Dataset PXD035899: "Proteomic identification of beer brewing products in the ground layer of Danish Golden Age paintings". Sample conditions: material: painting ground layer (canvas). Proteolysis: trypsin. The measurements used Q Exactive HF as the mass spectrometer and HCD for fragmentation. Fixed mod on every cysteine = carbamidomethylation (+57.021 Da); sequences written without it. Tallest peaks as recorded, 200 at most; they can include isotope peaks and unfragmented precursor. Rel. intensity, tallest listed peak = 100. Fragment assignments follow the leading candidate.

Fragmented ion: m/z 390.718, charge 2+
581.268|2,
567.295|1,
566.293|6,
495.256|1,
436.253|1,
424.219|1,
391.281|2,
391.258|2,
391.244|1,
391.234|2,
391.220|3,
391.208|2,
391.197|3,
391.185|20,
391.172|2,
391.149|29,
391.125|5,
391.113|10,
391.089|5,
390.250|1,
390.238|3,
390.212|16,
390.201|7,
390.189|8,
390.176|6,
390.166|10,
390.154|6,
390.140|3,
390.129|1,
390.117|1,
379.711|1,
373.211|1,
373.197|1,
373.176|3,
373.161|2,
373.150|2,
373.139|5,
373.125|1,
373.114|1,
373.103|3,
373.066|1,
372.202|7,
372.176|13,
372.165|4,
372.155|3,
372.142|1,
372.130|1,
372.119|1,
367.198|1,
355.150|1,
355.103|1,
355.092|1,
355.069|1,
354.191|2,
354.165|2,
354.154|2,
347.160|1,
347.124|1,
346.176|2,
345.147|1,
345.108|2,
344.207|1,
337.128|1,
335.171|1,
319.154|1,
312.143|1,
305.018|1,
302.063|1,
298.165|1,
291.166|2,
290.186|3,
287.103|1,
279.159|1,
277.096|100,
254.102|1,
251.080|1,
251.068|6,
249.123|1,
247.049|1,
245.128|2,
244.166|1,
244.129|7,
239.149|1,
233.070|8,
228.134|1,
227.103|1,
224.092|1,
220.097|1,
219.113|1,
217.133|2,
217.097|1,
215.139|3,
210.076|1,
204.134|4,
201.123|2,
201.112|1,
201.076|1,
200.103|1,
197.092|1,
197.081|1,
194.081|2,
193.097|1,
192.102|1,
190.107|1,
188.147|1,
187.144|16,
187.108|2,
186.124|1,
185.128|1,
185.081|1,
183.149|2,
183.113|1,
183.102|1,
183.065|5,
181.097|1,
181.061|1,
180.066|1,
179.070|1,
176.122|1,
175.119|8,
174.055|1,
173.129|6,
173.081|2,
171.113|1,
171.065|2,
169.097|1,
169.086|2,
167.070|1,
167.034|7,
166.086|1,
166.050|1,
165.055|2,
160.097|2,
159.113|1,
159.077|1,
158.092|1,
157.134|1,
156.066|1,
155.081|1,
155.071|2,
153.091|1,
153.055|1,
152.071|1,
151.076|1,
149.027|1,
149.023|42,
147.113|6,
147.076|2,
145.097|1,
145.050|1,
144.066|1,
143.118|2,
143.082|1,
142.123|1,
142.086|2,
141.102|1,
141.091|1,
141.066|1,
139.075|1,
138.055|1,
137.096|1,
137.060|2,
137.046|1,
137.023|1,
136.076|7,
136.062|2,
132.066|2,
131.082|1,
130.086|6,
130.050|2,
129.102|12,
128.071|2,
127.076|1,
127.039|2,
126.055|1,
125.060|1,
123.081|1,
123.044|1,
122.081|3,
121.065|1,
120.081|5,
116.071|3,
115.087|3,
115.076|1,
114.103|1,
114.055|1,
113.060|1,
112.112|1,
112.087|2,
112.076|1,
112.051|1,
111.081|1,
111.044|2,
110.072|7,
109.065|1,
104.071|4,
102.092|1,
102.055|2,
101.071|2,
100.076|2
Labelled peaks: {"147.113": "y1", "204.134": "y2", "367.198": "y3", "424.219": "y4", "495.256": "y5", "566.293": "y6", "215.139": "b2", "129.102": "y1-H2O", "130.086": "y1-NH3", "186.124": "y2-H2O", "187.108": "y2-NH3", "187.144": "a2", "136.076": "immonium Y", "188.147": "a2 13C", "567.295": "y6 13C"}
ID: TLAAGYGK, leaning, 75% or another sequence or form, doubtful, 25%
Precursor neutral mass: 779.421 Da